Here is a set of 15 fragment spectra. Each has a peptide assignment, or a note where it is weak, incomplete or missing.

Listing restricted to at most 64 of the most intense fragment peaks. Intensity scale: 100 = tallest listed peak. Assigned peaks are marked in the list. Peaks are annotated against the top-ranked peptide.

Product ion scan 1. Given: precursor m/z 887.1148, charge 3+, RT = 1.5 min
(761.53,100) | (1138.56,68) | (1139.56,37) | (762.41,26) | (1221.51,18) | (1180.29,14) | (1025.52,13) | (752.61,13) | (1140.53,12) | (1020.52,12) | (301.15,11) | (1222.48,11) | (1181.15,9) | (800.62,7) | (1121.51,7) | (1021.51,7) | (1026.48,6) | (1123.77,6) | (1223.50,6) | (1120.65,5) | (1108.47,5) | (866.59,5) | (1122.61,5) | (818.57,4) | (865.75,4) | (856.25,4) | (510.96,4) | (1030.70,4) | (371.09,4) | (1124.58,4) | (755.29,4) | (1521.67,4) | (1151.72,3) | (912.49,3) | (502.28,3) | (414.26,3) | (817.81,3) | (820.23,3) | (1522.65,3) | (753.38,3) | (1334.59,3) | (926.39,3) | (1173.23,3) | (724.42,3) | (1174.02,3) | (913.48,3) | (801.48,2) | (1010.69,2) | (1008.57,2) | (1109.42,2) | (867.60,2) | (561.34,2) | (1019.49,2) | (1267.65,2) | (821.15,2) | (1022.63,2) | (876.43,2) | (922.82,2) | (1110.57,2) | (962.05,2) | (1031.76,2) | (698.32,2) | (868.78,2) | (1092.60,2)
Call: unknown

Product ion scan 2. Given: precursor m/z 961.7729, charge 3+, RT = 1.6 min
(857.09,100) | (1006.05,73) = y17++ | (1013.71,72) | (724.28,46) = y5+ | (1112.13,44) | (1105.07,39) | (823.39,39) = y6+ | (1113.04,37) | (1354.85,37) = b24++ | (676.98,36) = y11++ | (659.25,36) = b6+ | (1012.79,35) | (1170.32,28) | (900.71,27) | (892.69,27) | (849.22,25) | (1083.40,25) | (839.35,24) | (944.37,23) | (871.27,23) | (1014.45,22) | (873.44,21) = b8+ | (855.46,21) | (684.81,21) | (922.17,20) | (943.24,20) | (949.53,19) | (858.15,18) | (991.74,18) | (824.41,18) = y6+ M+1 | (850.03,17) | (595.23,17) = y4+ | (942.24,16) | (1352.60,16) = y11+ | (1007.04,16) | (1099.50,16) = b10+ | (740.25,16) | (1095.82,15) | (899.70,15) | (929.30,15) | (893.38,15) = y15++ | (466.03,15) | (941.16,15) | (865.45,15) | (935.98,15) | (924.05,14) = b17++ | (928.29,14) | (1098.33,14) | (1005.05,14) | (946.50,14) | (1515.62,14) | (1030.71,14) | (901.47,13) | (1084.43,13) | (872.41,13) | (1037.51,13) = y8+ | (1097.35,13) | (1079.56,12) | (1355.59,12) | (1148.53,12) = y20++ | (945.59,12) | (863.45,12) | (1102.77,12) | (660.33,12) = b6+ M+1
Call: AWQSDAP[+15.9949]TPESPFTPFADVVEEYQR (low, 45%) / AWQSDAPTP[+15.9949]ESPFTPFADVVEEYQR (very low, 15%) / AWQSDAPTPESP[+15.9949]FTPFADVVEEYQR (very low, 10%)
The fragments leave the site open.

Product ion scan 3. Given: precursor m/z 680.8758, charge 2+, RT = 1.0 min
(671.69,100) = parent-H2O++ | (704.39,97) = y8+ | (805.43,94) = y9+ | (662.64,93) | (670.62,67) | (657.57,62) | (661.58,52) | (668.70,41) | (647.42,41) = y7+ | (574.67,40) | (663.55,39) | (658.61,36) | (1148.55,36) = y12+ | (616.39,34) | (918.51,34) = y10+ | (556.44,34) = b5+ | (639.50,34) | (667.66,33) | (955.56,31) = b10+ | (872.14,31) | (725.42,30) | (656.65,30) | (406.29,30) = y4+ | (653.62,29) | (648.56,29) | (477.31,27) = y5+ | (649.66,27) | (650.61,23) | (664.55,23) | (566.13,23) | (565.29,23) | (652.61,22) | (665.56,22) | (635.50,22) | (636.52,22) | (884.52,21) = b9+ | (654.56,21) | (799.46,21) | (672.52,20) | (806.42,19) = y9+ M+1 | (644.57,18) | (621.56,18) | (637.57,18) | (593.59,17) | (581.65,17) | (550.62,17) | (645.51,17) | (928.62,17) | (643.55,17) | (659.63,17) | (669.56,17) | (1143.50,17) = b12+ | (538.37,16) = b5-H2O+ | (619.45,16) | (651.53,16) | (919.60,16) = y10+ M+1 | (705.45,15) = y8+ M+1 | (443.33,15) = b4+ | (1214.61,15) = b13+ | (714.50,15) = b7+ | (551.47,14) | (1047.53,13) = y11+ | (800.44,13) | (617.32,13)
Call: VITQ[+0.9840]LTGGLAGMAK (high, 99%)
Explained intensity: 36%

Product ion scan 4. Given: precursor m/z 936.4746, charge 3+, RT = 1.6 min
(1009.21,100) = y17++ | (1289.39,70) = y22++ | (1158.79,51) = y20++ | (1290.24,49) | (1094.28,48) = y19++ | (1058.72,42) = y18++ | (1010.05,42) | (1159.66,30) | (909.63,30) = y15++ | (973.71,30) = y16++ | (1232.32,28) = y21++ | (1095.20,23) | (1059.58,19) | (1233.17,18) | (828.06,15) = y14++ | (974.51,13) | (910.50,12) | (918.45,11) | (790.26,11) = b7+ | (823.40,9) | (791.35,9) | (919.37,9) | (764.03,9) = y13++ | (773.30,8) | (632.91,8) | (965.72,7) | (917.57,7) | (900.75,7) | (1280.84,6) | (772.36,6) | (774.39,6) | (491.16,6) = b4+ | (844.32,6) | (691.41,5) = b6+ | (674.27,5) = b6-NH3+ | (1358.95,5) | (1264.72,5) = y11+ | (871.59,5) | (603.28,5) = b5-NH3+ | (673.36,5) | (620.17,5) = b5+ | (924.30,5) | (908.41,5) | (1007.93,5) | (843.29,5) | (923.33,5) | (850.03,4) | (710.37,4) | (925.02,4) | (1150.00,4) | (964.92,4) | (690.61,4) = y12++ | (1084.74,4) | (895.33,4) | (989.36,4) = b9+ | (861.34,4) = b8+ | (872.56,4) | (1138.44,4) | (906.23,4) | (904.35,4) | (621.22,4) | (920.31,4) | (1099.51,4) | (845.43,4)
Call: TQNFEAVAQYQFDFGLRPSIAYLK as its M+1 isotope (fairly high, 90%)
Explained intensity: 54%

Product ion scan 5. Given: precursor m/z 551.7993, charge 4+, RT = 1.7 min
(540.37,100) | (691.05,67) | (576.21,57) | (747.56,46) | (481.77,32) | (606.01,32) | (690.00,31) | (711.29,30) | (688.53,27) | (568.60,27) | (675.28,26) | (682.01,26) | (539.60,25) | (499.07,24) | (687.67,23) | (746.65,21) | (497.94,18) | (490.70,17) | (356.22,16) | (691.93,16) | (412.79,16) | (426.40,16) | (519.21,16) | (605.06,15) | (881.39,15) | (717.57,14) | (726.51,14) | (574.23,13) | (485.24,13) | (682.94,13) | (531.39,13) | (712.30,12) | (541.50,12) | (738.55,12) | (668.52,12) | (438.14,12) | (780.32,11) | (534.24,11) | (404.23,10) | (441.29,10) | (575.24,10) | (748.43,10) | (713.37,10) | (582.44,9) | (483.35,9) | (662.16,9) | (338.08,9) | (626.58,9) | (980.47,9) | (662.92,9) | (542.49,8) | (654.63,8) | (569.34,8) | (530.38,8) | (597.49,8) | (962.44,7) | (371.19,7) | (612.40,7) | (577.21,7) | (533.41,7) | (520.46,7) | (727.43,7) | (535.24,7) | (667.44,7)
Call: none found

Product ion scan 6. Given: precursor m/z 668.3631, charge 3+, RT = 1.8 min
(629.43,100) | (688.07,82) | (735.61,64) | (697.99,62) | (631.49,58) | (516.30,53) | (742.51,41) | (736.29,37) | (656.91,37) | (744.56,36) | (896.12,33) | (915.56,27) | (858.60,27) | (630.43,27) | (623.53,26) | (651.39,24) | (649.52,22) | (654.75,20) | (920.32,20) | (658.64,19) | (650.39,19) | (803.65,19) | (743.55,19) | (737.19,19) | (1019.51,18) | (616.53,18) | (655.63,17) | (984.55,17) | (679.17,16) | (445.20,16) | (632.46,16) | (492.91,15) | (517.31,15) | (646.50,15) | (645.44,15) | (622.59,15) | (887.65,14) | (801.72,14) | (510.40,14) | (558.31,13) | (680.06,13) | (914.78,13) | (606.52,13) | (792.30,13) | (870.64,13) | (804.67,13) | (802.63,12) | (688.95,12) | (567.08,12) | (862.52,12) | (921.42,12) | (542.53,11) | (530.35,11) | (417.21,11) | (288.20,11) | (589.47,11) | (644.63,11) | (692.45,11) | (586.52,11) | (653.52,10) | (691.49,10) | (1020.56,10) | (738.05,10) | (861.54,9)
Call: none found

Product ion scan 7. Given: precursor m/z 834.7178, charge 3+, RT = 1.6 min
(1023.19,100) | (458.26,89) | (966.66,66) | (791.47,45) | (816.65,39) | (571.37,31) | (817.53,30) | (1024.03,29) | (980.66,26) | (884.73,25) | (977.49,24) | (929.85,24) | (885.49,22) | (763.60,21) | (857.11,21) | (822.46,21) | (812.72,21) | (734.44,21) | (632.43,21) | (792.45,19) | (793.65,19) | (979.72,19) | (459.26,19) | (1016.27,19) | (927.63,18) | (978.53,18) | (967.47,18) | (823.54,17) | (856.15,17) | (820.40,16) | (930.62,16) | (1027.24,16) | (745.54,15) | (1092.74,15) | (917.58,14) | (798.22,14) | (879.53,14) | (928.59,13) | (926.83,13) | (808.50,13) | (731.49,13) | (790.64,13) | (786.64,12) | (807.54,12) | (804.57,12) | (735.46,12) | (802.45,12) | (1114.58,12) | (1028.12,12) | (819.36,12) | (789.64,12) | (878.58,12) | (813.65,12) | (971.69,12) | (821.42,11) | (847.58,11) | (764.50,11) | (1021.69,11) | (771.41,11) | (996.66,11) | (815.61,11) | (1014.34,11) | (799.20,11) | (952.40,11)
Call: no reliable match

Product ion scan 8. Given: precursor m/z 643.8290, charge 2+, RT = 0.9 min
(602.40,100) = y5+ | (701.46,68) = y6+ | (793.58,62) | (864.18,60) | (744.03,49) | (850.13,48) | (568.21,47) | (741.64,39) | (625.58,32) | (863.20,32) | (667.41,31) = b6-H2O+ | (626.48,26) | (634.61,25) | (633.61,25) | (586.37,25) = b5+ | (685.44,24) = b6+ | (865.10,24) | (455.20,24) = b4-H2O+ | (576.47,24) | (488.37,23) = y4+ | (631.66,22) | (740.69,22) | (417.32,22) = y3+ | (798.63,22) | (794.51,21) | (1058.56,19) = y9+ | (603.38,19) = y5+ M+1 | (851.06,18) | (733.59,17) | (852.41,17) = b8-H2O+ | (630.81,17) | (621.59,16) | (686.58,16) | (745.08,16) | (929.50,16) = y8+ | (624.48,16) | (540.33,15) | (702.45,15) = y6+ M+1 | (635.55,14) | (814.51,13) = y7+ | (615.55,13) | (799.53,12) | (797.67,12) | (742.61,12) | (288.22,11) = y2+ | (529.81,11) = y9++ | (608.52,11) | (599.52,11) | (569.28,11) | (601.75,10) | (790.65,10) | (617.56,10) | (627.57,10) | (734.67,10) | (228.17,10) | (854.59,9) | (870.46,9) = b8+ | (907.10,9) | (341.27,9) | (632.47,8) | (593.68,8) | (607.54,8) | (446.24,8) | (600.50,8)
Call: EVEDLVNAQ[+0.9840]IR (high, 99%)
Explained intensity: 32%

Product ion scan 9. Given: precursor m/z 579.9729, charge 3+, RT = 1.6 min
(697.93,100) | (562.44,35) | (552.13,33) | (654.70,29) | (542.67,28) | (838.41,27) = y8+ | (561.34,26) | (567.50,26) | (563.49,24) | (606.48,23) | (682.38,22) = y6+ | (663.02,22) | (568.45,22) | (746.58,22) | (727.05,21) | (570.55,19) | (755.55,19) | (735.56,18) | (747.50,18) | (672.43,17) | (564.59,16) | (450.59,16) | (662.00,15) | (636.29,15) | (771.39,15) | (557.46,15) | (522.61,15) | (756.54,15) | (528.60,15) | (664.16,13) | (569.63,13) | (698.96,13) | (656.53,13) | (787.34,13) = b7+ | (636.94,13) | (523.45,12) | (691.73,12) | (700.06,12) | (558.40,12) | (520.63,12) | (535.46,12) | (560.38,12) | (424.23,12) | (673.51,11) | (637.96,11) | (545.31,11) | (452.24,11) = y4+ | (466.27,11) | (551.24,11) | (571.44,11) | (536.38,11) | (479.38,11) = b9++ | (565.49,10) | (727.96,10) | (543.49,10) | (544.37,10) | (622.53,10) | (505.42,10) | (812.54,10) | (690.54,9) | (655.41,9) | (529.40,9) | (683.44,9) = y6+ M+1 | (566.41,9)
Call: [+42.0106]-ALLNSM[+15.9949]VIGVTEGFTK (very low, 35%)

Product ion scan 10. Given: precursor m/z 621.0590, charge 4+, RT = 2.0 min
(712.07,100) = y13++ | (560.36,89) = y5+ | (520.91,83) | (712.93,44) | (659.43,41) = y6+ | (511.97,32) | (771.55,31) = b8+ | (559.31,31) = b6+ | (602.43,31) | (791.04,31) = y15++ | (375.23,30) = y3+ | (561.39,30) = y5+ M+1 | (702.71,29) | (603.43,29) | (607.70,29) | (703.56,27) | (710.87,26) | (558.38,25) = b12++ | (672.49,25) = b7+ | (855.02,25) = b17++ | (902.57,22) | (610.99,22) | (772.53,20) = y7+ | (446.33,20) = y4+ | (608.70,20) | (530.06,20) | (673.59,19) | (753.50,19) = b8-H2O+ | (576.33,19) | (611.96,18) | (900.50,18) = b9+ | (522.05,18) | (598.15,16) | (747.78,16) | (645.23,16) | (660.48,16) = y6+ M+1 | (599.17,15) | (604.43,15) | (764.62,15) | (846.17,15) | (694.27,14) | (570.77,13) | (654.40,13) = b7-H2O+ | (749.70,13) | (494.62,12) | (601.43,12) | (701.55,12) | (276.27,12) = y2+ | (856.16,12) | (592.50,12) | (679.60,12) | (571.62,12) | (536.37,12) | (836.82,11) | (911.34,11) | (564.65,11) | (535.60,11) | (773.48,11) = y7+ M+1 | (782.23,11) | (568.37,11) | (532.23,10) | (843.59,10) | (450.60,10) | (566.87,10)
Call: VDTGSVLVESAGETM[+15.9949]TDIVNAVTR as its M+1 isotope (high, 99%)
Explained intensity: 41%

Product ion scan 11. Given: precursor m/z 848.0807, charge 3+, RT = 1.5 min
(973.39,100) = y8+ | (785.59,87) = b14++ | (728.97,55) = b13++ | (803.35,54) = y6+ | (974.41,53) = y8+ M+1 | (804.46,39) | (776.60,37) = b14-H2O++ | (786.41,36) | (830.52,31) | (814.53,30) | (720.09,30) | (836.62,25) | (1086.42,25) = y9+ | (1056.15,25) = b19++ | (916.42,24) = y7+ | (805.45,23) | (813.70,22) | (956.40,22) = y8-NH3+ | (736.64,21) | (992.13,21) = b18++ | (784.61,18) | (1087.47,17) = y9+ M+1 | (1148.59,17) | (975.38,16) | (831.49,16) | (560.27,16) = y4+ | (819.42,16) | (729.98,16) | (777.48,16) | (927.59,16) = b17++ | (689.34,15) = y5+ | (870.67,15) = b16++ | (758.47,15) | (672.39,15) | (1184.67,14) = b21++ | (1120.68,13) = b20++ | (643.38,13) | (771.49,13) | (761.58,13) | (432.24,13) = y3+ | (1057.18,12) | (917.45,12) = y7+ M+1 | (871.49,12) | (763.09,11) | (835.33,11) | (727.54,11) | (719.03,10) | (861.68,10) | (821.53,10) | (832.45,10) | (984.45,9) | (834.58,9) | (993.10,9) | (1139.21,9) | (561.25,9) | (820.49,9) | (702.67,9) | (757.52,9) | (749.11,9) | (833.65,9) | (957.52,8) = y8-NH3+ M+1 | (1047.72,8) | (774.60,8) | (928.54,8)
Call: [+27.9949]-IHSGEMQQTVFGILGINEQEQR (low, 60%)

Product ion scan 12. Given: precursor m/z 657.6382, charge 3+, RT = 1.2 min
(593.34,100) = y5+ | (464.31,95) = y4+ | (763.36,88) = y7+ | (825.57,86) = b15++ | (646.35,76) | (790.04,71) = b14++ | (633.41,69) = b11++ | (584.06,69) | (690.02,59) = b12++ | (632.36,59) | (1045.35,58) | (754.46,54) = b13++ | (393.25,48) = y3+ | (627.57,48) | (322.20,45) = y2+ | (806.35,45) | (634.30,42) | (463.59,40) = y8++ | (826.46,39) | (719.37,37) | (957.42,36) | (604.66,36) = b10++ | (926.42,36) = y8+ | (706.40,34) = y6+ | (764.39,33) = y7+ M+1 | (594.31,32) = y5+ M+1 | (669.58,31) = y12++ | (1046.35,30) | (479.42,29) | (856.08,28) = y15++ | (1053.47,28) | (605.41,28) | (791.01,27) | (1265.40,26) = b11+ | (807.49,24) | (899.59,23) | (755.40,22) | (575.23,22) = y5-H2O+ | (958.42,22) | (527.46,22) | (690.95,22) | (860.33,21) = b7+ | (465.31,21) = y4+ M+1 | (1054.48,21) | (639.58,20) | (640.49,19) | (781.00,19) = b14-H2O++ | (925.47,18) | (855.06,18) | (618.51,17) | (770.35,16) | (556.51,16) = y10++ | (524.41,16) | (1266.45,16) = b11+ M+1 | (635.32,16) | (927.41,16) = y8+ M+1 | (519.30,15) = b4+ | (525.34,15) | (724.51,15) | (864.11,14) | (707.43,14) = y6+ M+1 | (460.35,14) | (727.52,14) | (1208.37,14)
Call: FIEQ[+0.9840]DPEGQYGLEAAFR (fairly high, 85%)
Explained intensity: 53%

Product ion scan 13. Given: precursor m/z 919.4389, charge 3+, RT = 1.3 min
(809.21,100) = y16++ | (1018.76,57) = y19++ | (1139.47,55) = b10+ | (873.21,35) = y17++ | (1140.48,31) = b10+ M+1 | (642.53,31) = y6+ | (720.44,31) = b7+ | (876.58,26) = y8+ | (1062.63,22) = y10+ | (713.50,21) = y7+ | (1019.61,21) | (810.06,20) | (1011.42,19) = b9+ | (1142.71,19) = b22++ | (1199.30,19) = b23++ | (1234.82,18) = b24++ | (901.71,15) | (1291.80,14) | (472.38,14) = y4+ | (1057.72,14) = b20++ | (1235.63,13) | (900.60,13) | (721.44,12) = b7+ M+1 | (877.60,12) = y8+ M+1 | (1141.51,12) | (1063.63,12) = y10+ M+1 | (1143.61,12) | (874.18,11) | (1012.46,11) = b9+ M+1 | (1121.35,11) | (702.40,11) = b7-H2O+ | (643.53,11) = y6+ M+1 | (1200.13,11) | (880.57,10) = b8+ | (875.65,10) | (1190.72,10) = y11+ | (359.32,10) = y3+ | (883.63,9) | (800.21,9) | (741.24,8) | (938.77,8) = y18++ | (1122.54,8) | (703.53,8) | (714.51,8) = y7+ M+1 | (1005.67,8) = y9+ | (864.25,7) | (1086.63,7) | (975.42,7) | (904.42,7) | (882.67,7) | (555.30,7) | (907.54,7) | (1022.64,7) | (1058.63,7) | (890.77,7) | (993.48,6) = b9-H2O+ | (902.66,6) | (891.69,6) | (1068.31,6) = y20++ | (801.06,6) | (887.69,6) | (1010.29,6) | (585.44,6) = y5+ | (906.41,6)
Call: LTGYDAVC[+57.0215]MQPNSGAQGEYAGLLAIR as its M+1 isotope (low, 55%) / LTGYDAVC[+57.0215]MQPN[+0.9840]SGAQGEYAGLLAIR (very low, 25%)

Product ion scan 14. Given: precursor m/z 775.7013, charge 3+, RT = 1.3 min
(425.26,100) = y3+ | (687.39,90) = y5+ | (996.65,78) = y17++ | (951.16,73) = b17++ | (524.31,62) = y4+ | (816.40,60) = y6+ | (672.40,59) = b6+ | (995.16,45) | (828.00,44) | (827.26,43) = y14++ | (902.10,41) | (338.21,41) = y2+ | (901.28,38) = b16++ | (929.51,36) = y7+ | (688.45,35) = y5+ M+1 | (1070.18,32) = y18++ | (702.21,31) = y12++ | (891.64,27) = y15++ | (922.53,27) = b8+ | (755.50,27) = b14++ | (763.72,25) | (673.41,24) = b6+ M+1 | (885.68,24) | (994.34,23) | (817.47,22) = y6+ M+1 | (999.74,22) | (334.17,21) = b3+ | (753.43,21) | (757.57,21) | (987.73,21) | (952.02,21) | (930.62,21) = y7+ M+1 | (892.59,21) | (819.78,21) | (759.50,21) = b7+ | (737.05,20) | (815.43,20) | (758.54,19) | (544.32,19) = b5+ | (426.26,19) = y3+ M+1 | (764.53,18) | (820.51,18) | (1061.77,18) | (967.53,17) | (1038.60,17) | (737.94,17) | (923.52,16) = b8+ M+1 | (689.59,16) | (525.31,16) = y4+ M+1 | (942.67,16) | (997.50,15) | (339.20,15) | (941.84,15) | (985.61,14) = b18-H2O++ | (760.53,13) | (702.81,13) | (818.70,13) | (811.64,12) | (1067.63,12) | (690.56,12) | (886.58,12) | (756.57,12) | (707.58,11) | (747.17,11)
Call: SVFPIQSYSGNSELQ[+0.9840]YVSYR (fairly high, 95%)
Explained intensity: 60%

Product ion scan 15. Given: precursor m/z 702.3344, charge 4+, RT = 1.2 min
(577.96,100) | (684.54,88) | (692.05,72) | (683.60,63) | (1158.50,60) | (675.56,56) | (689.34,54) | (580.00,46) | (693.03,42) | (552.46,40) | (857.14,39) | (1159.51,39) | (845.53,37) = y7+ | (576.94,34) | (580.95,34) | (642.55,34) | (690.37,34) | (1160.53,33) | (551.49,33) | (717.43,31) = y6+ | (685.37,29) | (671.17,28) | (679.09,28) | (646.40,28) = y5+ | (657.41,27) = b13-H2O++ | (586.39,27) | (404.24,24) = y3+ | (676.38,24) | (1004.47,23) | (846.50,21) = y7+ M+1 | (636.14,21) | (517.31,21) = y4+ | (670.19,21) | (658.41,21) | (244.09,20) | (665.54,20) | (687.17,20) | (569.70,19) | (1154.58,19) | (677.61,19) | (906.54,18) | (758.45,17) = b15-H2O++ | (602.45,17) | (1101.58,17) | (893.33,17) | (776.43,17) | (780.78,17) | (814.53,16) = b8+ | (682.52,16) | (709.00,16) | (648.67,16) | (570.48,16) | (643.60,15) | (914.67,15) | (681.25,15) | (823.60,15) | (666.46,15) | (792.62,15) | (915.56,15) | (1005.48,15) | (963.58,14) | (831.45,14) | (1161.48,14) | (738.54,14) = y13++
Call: ELAVQSAN[+0.9840]STNSQSDLDSIQAEITQR (very low, 35%) / ELAVQ[+0.9840]SANSTNSQSDLDSIQAEITQR (very low, 15%) / ELAVQSANSTN[+0.9840]SQSDLDSIQAEITQR (very low, 15%) / ELAVQSANSTNSQ[+0.9840]SDLDSIQAEITQR (very low, 15%)
The fragments leave the site open.

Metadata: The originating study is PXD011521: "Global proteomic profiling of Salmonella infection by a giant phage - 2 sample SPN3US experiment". Digested with trypsin. Instrument for these spectra: LTQ Orbitrap Velos. Low-resolution MS/MS; allow 0.5 m/z on fragment masses.